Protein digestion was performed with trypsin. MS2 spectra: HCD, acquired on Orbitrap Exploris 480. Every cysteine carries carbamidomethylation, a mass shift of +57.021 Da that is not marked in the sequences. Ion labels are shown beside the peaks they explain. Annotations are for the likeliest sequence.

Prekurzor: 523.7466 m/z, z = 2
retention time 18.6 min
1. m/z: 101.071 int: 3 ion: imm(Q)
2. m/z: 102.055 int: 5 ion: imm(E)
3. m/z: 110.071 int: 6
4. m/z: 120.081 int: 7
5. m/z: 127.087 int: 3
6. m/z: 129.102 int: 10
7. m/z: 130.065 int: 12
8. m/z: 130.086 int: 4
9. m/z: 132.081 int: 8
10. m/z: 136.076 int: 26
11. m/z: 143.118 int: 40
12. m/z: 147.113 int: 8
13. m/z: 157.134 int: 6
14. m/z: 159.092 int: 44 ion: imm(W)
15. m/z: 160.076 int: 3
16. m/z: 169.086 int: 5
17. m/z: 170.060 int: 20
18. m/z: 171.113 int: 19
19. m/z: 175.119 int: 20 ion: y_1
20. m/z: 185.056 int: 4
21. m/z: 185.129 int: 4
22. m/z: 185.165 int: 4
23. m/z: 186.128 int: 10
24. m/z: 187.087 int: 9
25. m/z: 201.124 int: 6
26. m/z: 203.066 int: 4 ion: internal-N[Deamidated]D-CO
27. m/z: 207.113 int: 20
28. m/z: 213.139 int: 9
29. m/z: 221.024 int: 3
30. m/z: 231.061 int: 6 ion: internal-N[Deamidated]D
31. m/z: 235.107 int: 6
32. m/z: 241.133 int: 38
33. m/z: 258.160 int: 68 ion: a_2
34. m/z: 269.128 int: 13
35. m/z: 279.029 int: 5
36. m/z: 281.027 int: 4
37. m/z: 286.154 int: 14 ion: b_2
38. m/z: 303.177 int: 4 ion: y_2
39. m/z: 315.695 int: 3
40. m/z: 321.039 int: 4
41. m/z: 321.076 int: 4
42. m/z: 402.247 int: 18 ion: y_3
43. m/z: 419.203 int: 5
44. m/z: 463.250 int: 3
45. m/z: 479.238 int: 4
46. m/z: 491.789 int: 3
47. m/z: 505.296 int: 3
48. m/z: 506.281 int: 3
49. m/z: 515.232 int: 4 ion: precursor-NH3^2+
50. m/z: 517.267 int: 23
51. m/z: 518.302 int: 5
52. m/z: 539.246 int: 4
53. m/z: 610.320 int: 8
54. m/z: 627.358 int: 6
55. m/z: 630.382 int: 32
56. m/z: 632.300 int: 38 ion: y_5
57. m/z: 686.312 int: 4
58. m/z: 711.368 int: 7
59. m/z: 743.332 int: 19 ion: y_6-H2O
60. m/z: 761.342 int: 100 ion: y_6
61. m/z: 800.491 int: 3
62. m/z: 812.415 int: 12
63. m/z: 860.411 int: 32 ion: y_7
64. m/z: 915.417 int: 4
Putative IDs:
- WVEN[Deamidated]DVQR (prob. 99%)
Mods: deamidation on N4 | Chemical formula: C45H67N13O16 | Theoretical neutral mass: 1045.4829 Da | Intensity explained: 46% | Observed mass: 1045.479 Da | Order taken from the database: N4-D5